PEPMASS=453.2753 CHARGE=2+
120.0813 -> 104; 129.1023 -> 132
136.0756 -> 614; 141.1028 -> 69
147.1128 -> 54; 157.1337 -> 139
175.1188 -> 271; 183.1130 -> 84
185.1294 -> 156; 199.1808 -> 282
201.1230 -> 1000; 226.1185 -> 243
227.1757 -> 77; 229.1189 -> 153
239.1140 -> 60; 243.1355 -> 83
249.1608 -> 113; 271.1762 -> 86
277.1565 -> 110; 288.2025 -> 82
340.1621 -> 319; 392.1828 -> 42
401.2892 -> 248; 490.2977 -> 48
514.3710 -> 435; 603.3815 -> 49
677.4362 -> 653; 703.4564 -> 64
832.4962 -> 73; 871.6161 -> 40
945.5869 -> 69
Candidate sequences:
#1 DLYLLLR (confidence 0.99)
Elemental formula: C43H72N10O11
Precursor error: -2.4 ppm
Intensity explained: 70%
Backbone bonds with an ion: 5 of 6
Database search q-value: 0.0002
Source protein: A disintegrin and metalloproteinase with thrombospondin motifs 19 (ADAMTS19, Q8TE59)
Labelled peaks:
imm Y 136.0756
y1+ 175.1188
internal LL-CO 199.1808
a2+ 201.1230
internal LL 227.1757
b2+ 229.1189
internal LY-CO 249.1608
y2-NH3+ 271.1762
internal LY 277.1565
y2+ 288.2025
b3+ 392.1828
y3+ 401.2892
y4+ 514.3710
y5+ 677.4362

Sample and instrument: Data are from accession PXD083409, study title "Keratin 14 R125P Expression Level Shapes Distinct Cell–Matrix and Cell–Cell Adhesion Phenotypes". Origin (species): Homo sapiens. Conditions of this sample: material: integrin adhesion complexes from keratinocytes; time: 72 h culture; extract: DTBP-crosslinked integrin adhesion complex isolation, in-gel trypsin digestion. Protein digestion was performed with trypsin. Spectra were acquired on Q Exactive HF.